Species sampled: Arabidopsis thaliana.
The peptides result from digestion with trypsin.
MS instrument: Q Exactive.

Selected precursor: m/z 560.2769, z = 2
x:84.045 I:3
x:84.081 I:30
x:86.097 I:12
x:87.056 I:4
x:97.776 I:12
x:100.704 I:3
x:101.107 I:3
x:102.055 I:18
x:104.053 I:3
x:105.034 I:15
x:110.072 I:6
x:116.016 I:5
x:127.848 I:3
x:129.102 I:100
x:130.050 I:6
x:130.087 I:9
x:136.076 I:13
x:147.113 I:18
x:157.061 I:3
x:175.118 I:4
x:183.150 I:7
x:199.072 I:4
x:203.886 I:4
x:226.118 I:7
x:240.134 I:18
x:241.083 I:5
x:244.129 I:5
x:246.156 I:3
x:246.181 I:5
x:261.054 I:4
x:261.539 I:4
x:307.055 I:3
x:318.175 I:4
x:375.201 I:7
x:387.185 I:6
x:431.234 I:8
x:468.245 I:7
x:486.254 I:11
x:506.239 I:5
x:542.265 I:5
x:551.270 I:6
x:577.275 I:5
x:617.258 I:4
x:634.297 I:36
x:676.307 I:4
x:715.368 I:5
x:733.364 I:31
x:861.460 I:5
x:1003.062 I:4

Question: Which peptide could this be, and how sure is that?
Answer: [Acetyl]-SEKVGAMGGNK (confidence 0.99)

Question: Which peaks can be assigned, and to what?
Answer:
immonium E-H2O	84.045
immonium K-NH3	84.081
immonium N	87.056
immonium K	101.107
a1	102.055
immonium M	104.053
y1-H2O	129.102
b1	130.050
y1-NH3	130.087
y1	147.113
b2-H2O	241.083
y2-NH3	244.129
y3	318.175
y4	375.201
b3	387.185
y9^2+	431.234
b4-H2O	468.245
b4	486.254
y5	506.239
p-H2O^2+	551.270
y6	577.275
y7	634.297
y8	733.364
y9	861.460

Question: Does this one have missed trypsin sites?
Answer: Uncut after K3; total 1.

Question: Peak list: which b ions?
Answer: b1, b3 and b4.

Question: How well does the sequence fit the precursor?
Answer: Calculated m/z 560.2768 implies an error of +0.2 ppm.

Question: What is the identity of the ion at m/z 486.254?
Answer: That peak, m/z 486.254, is b4: the first 4 residues (SEKV), charge 1+.